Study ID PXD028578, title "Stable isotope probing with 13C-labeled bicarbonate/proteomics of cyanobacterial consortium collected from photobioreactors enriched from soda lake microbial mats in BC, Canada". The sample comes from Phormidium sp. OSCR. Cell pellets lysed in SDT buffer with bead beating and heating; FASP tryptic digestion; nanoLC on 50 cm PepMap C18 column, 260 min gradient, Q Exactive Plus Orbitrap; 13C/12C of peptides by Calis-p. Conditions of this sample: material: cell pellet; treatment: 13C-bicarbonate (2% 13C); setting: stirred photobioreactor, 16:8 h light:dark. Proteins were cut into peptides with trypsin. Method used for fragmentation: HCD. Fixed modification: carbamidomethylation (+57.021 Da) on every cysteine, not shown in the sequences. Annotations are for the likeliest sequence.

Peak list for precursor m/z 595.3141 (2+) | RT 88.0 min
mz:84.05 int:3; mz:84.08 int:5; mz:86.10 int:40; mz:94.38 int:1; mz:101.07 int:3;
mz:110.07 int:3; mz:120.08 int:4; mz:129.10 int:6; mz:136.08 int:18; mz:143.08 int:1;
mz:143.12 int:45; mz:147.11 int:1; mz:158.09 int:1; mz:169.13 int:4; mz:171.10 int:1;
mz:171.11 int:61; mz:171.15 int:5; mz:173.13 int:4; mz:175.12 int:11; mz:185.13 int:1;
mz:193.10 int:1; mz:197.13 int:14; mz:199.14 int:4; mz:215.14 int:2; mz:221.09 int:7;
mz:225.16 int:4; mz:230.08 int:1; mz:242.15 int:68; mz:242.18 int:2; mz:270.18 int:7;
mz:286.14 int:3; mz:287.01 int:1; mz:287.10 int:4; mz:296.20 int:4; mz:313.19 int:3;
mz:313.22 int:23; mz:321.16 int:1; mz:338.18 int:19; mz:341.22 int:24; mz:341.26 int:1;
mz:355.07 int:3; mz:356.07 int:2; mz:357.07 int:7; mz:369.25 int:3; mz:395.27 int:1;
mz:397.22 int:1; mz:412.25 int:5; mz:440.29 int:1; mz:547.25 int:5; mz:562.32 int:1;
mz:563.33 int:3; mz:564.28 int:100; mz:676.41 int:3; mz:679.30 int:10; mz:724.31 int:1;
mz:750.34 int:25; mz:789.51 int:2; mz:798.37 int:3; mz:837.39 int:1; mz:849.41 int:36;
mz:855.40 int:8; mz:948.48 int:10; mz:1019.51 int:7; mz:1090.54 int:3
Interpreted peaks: imm. E-18 84.05, imm. Y 136.08, internal AA 143.08, a2 143.12, y1-17 158.09, b2 171.11, internal VV-28 171.15, y1 175.12, internal VV 199.14, b3 242.15, internal AVV 270.18, internal VAD 286.14, a4 313.22, y2-17 321.16, y2 338.18, b4 341.22, b5 440.29, y4-17 547.25, y4 564.28, y5 679.30, y6 750.34, y7 849.41, y8 948.48, y9 1019.51
First choice: VAAVVADPEYR
Estimated confidence: high, 99%
Other possibilities: none close
Calculated mass: 1188.6139 Da; Error: -0.2 ppm; Intensity explained: 75%; Bonds covered: 8 of 10; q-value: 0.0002